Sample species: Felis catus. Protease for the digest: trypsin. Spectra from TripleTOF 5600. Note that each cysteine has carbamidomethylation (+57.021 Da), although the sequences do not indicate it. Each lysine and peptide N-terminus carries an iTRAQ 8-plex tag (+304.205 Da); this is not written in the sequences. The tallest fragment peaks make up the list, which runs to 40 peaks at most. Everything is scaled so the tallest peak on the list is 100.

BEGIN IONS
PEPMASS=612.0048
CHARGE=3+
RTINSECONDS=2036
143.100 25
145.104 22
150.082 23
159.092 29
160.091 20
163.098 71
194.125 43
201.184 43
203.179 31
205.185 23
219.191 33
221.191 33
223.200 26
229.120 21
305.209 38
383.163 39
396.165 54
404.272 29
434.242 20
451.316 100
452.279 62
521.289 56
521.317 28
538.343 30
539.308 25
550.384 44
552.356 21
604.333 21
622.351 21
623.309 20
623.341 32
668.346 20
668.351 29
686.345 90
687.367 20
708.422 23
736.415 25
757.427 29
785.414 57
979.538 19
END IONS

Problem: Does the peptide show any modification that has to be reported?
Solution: Yes; oxidation on M3.

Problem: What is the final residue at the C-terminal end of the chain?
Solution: Residue: lysine (K).

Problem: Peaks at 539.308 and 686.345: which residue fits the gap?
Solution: Taking the difference yields 147.037, in agreement with methionine (M) with oxidation, residue mass 147.035.

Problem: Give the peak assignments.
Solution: 451.316 y1; 550.384 y2; 452.279 b1; 539.308 b2; 686.345 b3; 785.414 b4; 622.351 b3-CH4SO; 305.209 whole tag

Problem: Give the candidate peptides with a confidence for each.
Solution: {"FSM(ox)VVEDGVVK": "99%"}

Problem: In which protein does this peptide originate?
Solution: Peroxiredoxin-5 (A0ABI7YRC6), residues 127 to 137.